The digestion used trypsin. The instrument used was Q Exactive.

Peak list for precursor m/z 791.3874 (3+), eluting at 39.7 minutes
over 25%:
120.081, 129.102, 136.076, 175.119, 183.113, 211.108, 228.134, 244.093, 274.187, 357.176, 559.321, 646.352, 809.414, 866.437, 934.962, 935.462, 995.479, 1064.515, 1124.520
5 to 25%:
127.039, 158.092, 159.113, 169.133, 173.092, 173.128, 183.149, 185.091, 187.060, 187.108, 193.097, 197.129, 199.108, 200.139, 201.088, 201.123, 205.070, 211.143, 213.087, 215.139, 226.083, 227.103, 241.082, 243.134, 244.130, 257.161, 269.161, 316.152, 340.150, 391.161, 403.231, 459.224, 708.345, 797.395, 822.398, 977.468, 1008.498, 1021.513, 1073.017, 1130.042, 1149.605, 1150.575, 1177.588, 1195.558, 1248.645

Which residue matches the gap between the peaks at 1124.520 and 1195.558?
Gap 71.038: alanine (A), residue mass 71.037.

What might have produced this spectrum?
LNEFFQRELAEEGYSGVEVR
Match confidence: firm
Alternative assignments: none close

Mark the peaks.
Imm-F 120.081, Imm-Y 136.076, y(1)-NH3 158.092, internal-AE-CO 173.092, y(1) 175.119, a(2) 200.139, internal-AE 201.088, b(2)-NH3 211.108, internal-EL-CO 215.139, internal-NE-H2O 226.083, b(2) 228.134, internal-EL 243.134, internal-NE 244.093, internal-SGV 244.130, y(2)-NH3 257.161, y(2) 274.187, b(3)-NH3 340.150, b(3) 357.176, internal-NEF 391.161, y(3) 403.231, y(5) 559.321, y(6) 646.352, y(14)²⁺ 797.395, y(7) 809.414, y(8) 866.437, y(16)²⁺ 934.962, y(16)²⁺+i 935.462, y(9)-H2O 977.468, y(9) 995.479, y(17)²⁺ 1008.498, b(8) 1064.515, y(18)²⁺ 1073.017, y(10) 1124.520, y(19)²⁺ 1130.042, a(9) 1149.605, b(9) 1177.588, y(11) 1195.558, b(10) 1248.645